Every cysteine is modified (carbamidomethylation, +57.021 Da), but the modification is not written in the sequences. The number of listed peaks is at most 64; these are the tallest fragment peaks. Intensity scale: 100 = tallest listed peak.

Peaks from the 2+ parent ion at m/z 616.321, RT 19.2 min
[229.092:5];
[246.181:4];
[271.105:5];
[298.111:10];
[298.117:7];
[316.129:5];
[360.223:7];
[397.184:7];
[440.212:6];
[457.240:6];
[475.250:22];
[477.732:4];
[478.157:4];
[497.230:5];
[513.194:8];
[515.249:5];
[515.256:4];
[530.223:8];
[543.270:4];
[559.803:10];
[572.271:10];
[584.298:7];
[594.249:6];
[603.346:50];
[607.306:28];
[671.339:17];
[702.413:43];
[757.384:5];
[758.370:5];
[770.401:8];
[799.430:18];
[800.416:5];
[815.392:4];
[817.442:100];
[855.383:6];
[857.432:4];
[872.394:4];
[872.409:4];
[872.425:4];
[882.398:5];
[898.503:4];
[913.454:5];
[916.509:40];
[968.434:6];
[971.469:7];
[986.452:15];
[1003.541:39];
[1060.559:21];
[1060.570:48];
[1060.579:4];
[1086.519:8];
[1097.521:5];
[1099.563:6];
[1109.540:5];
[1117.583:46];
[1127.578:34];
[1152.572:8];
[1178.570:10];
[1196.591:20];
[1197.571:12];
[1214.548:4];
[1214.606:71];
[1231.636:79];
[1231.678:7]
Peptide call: NGGSVDVKDNVK
ID confidence: secure, 99%
Elemental formula: C50H86N16O20
Calculated monoisotopic mass: 1230.6204 Da
Backbone bonds with an ion: 11 of 11
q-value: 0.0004
Annotation:
246.18 → y2+
360.22 → y3+
475.25 → y4+
603.35 → y5+
702.41 → y6+
817.44 → y7+
916.51 → y8+
1003.54 → y9+
1060.56 → y10+
1117.58 → y11+
229.09 → b3+
530.22 → b6+
757.38 → b8+
872.41 → b9+
986.45 → b10+
543.27 → b11++
457.24 → y4-H2O+
799.43 → y7-H2O+
800.42 → y7-NH3+
898.50 → y8-H2O+
1099.56 → y11-H2O+
298.12 → b4-H2O+
397.18 → b5-H2O+
513.19 → b6-NH3+
855.38 → b9-NH3+
968.43 → b10-H2O+
607.31 → p-H2O++

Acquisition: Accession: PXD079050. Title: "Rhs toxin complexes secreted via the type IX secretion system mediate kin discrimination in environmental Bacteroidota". The sample was taken from Chryseobacterium nematophagum. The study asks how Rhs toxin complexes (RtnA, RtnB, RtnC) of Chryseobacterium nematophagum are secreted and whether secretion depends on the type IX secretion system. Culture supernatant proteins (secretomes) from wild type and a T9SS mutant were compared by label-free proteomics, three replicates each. enzyme=trypsin. The instrument in this experiment was timsTOF HT.